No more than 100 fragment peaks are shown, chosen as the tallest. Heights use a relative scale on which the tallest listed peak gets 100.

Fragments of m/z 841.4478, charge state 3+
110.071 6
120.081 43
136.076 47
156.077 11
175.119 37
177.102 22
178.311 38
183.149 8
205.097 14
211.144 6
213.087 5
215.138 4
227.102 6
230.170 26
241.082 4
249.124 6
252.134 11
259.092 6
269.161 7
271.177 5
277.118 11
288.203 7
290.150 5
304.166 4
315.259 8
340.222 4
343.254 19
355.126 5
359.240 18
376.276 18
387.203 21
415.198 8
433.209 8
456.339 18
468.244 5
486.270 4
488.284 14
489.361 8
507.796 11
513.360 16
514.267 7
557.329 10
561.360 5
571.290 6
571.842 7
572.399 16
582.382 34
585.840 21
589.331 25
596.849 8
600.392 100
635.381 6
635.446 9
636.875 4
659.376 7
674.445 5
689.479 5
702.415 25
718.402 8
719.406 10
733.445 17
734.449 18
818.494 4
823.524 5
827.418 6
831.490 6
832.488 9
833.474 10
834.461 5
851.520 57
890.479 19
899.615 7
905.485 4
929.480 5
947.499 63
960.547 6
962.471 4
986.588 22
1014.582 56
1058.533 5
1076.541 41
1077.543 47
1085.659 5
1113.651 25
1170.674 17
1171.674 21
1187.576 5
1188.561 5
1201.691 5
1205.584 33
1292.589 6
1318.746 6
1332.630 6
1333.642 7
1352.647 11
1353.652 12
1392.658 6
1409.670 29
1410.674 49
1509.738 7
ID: [TMT6plex]-LIGSPPGYVGFEEGGMLTEAIR (0.99)
PTMs: a TMT 6/10/11-plex tag on the N-terminus
Monoisotopic mass: 2521.3090 Da
Mass error: +5.0 ppm
Intensity explained: 73%
Bond coverage: 18 of 21
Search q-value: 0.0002
Stretches of unproven order: P5-G7, G15-M16
Peak identities:
120.08 → imm F
136.08 → imm Y
175.12 → y1
177.10 → internal-GF-CO
205.10 → internal-GF
215.14 → internal-LT
230.17 → cleaved tag
241.08 → internal-EE-H2O
249.12 → internal-FE-CO
252.13 → internal-PPG
259.09 → internal-EE
271.18 → y2-NH3
277.12 → internal-FE
288.20 → y2
304.17 → internal-VGF
315.26 → a1
343.25 → b1
359.24 → y3
415.20 → internal-PPGY
433.21 → internal-VGFE
456.34 → b2
488.28 → y4
513.36 → b3
514.27 → internal-PPGYV
571.29 → internal-PPGYVG
572.40 → a4
582.38 → b4-H2O
589.33 → y5
600.39 → b4
702.42 → y6
823.52 → a7
851.52 → b7
890.48 → y8
929.48 → y9-H2O
947.50 → y9
986.59 → a8
1014.58 → b8
1058.53 → y10-H2O
1076.54 → y10
1077.54 → y10 M+1
1085.66 → a9
1113.65 → b9
1170.67 → b10
1171.67 → b10 M+1
1187.58 → y11-H2O
1188.56 → y11-NH3
1205.58 → y11
1352.65 → y12
1353.65 → y12 M+1
1392.66 → y13-NH3
1409.67 → y13
1410.67 → y13 M+1

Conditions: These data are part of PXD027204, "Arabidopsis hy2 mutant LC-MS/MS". The biological material was derived from Arabidopsis thaliana. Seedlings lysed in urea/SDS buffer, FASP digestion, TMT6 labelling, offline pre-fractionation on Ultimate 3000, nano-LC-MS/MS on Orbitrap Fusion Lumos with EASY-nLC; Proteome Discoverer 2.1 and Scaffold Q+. Conditions of this sample: strain: Col-4; material: seedlings; genotype: wild type; medium: half-strength Murashige and Skoog, 1% sucrose, agar; fraction: 5. Digestion was done with trypsin. Recorded with HCD fragmentation (instrument: Orbitrap Fusion Lumos).